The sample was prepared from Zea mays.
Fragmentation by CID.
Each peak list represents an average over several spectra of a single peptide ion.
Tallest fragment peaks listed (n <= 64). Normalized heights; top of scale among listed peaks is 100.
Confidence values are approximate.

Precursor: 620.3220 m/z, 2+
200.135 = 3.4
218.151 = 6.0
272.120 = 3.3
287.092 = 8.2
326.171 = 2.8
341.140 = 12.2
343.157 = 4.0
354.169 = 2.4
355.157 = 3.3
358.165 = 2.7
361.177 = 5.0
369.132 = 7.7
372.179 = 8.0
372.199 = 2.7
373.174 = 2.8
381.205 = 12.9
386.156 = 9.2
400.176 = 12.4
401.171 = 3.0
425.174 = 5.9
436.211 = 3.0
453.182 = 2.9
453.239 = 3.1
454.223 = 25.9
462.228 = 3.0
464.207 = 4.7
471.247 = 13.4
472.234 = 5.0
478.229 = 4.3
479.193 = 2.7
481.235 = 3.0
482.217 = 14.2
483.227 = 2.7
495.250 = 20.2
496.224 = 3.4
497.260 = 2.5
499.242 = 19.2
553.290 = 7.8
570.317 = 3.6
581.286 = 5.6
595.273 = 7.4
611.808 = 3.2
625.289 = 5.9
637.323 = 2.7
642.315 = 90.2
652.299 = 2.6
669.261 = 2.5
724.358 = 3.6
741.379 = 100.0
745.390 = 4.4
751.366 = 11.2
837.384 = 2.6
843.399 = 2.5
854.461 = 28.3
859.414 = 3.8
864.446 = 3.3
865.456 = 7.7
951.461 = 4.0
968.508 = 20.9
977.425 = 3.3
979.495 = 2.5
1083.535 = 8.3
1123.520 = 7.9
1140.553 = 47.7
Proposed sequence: VGDNLVFNYAK - 99%
Modified residues: none | Elemental formula: C57H86N14O17 | Monoisotopic mass: 1238.6295 Da | Explained intensity: 76% | Backbone bonds with an ion: 9 of 10
Assigned peaks:
200.135 = 3.4 "y2-18"
218.151 = 6.0 "y2"
272.120 = 3.3 "b3"
287.092 = 8.2 "GDN internal"
326.171 = 2.8 "?"
341.140 = 12.2 "?"
343.157 = 4.0 "DNL internal"
354.169 = 2.4 "?"
355.157 = 3.3 "?"
358.165 = 2.7 "a4"
361.177 = 5.0 "VFN internal"
369.132 = 7.7 "b4-17"
372.179 = 8.0 "?"
372.199 = 2.7 "?"
373.174 = 2.8 "?"
381.205 = 12.9 "y3"
386.156 = 9.2 "b4"
400.176 = 12.4 "GDNL internal"
401.171 = 3.0 "?"
425.174 = 5.9 "FNY internal"
436.211 = 3.0 "?"
453.182 = 2.9 "?"
453.239 = 3.1 "?"
454.223 = 25.9 "?"
462.228 = 3.0 "?"
464.207 = 4.7 "?"
471.247 = 13.4 "a5"
472.234 = 5.0 "?"
478.229 = 4.3 "y4-17"
479.193 = 2.7 "?"
481.235 = 3.0 "b5-18"
482.217 = 14.2 "b5-17"
483.227 = 2.7 "b5-17 13C"
495.250 = 20.2 "y4"
496.224 = 3.4 "?"
497.260 = 2.5 "?"
499.242 = 19.2 "b5"
553.290 = 7.8 "?"
570.317 = 3.6 "?"
581.286 = 5.6 "b6-17"
595.273 = 7.4 "?"
611.808 = 3.2 "p-17(2+)"
625.289 = 5.9 "y5-17"
637.323 = 2.7 "?"
642.315 = 90.2 "y5"
652.299 = 2.6 "?"
669.261 = 2.5 "?"
724.358 = 3.6 "y6-17"
741.379 = 100.0 "y6"
745.390 = 4.4 "b7"
751.366 = 11.2 "?"
837.384 = 2.6 "?"
843.399 = 2.5 "?"
854.461 = 28.3 "y7"
859.414 = 3.8 "b8"
864.446 = 3.3 "?"
865.456 = 7.7 "?"
951.461 = 4.0 "y8-17"
968.508 = 20.9 "y8"
977.425 = 3.3 "?"
979.495 = 2.5 "?"
1083.535 = 8.3 "y9"
1123.520 = 7.9 "y10-17"
1140.553 = 47.7 "y10"